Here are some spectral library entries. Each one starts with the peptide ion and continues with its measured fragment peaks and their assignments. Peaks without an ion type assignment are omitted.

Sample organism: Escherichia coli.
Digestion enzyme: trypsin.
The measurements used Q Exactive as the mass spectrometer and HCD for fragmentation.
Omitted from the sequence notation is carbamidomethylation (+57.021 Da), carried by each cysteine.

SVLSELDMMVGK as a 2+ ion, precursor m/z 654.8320
102.055 12 immonium E
129.102 27 y1-H2O+
130.086 9 y1-NH3+
147.113 14 y1+
159.113 100 a2+
173.128 9 internal LS-CO
183.112 7 internal LS-H2O
187.107 48 b2+
201.123 14 internal LS
204.134 22 y2+
217.081 7 internal SE
229.118 8 internal LD
303.202 14 y3+
330.166 6 internal LSE
434.245 9 y4+
565.284 9 y5+
680.310 8 y6+
793.399 7 y7+
1009.464 12 y9+
ID confidence: confident